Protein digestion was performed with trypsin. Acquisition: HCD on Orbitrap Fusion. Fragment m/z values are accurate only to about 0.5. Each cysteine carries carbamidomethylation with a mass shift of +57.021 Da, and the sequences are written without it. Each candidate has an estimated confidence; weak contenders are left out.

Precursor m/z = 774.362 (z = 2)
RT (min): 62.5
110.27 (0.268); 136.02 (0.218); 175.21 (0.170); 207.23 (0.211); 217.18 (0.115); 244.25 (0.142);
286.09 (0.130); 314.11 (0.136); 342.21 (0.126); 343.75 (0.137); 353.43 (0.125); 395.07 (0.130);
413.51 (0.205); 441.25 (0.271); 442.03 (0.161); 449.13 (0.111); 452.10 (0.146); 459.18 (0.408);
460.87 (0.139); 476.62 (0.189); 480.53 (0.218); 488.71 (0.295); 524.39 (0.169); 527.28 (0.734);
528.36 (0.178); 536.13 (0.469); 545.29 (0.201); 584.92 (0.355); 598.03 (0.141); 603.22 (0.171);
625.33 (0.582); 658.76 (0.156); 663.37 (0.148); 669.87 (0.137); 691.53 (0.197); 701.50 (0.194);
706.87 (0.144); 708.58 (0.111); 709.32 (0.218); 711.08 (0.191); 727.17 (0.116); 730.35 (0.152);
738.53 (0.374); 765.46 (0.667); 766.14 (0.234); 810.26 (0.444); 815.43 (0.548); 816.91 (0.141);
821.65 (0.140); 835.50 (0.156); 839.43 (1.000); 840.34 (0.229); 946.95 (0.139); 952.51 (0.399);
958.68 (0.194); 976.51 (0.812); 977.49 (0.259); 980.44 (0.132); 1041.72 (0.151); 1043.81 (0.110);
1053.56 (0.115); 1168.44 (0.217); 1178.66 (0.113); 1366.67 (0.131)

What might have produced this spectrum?
(pyro)-QMTDLHTLTYGER
Conf.: secure

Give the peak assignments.
175.21 y1
524.39 y4
625.33 y5
738.53 y6
839.43 y7
976.51 y8
488.71 y8^2+
545.29 y9^2+
459.18 b4
709.32 b6
810.26 b7
441.25 b4-H2O
765.46 prec-H2O^2+
136.02 imm(Y)
840.34 y7 isotope
977.49 y8 isotope

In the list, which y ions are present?
y1, y4, y5, y6, y7, y8 and y9.

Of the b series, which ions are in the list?
b4, b6 and b7.

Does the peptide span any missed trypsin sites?
Count: 0.

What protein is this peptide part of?
2-dehydropantoate 2-reductase (TK0001_2835, A0A2N9APZ3), residues 141 to 153 (shared; other genes: 2).